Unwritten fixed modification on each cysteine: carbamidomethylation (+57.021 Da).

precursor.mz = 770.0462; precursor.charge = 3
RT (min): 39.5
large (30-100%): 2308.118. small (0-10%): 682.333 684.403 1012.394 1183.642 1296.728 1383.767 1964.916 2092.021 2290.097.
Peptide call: GSAKQLVKGEANISY(+79.97)ICSRF [0.85]
Modifications: phosphorylation on Y15
Formula: C97H159N28O33PS
Mass error: +3.7 ppm
Measured neutral mass: 2307.117 Da
Explained peaks: y5 at 682.333, y7 at 1012.394, y16 at 1964.916, b7 at 684.403, b12 at 1183.642, b13 at 1296.728, b14 at 1383.767, precursor at 2308.118

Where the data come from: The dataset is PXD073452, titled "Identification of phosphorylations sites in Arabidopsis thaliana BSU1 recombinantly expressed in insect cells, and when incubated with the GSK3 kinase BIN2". The specimen is from Arabidopsis thaliana. The proteins had been digested by chymotrypsin.